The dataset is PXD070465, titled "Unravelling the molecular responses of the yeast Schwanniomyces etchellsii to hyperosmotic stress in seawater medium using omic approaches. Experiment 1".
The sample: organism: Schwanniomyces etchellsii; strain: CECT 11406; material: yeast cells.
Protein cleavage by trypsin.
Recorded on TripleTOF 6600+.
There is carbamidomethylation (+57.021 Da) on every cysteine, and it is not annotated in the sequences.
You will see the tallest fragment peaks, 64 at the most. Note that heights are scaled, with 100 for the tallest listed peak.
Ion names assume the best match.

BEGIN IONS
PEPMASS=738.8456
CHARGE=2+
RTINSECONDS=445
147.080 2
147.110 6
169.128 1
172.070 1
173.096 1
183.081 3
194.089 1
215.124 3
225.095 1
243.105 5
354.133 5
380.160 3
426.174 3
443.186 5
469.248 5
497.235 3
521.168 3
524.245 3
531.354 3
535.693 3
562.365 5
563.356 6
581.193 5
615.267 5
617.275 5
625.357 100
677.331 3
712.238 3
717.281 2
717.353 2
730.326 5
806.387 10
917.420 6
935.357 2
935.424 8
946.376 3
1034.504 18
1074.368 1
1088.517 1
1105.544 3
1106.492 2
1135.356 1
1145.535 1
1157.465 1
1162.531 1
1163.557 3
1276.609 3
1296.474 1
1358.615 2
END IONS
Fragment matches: 443.186 (b5), 524.245 (b6-H2O), 730.326 (precursor-NH3(2+)), 806.387 (y7), 917.420 (y8-H2O), 935.424 (y8), 1034.504 (y9), 1088.517 (y10-NH3), 1105.544 (y10), 1145.535 (y11-NH3), 1276.609 (y12)
Possible sequences:
1. EANGAVEESTNEVK (prob. 0.90)
Modified residues: none
Formula: C59H97N17O27
Calculated monoisotopic mass: 1475.6740 Da
Matched intensity: 23%
Bond coverage: 5 of 13
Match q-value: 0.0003